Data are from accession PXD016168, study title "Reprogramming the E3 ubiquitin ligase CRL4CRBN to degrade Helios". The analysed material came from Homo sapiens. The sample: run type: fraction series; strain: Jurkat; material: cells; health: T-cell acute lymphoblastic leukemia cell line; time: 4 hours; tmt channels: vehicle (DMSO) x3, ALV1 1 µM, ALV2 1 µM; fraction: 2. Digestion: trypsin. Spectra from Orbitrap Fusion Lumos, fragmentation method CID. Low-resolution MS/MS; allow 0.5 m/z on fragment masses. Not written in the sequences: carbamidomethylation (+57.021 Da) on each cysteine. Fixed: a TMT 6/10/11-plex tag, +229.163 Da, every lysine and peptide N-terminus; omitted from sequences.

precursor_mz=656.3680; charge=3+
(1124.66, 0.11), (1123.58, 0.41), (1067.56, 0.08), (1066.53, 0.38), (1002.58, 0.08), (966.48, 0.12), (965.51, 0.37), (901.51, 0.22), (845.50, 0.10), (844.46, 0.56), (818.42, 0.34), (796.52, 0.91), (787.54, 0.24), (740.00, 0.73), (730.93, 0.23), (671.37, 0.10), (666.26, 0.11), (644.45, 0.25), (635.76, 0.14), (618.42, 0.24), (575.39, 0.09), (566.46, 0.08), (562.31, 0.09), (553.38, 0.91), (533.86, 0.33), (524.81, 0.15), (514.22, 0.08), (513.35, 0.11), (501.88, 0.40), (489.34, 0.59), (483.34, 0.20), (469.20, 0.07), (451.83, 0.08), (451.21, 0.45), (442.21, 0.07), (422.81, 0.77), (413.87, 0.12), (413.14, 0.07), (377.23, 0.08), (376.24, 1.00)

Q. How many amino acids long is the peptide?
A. Length: 14 residues.

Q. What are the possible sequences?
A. PSVSAFFTGPEELK, probability 99%

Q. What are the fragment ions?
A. 376.24 -> y1, 377.23 -> y1 iso1, 422.81 -> y5++, 442.21 -> y6-H2O++, 451.21 -> y6++, 483.34 -> b7++, 489.34 -> y2, 501.88 -> y7++, 513.35 -> b3, 524.81 -> b8-H2O++, 533.86 -> b8++, 553.38 -> b9-H2O++, 562.31 -> b9++, 566.46 -> y8-H2O++, 575.39 -> y8++, 618.42 -> y3, 666.26 -> b11-H2O++, 671.37 -> b5, 730.93 -> b12-H2O++, 740.00 -> b12++, 787.54 -> b13-H2O++, 796.52 -> b13++, 818.42 -> b6, 844.46 -> y5, 845.50 -> y5 iso1, 901.51 -> y6, 965.51 -> b7, 966.48 -> b7 iso1, 1002.58 -> y7, 1066.53 -> b8, 1067.56 -> b8 iso1, 1123.58 -> b9, 1124.66 -> b9 iso1

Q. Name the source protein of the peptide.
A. Kelch repeat and BTB domain-containing protein 7 (KBTBD7, Q8WVZ9), residues 28 to 41.